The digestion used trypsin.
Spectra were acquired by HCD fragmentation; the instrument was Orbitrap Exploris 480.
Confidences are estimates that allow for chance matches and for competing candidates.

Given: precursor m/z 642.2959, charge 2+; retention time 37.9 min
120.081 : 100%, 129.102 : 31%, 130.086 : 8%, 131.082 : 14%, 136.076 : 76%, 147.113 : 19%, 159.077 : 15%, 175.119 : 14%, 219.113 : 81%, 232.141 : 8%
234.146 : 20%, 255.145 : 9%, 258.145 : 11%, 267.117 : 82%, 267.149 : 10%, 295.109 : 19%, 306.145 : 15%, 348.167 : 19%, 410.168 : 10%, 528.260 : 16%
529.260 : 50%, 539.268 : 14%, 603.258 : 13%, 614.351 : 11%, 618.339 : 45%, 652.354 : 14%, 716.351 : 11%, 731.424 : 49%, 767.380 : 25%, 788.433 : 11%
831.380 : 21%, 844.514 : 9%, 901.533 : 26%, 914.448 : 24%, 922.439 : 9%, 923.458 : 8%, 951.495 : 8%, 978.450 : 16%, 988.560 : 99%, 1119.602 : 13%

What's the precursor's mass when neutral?
By the relation M = (m/z − 1.00728) × 2, M is 1282.577 Da.

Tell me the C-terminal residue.
The residue is arginine (R).

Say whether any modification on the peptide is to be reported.
Yes, oxidation on M9.

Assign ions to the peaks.
imm. F 120.081
a2 131.082
b2 159.077
y1 175.119
y2 232.141
b3 306.145
y5-CH4SO 539.268
y6-CH4SO 652.354
y6 716.351
y7-CH4SO 767.380
y7 831.380
y8-CH4SO 914.448
y8 978.450

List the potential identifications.
SAFFDLSHM[Oxidation]GR (99%)
Probable second peptide in the scan: YMSGLISMKPR, charge 2, m/z 641.84; its peaks: b2 295.109, y5 618.339, y6 731.424, y7 844.514, y8 901.533, y9 988.560, y10 1119.602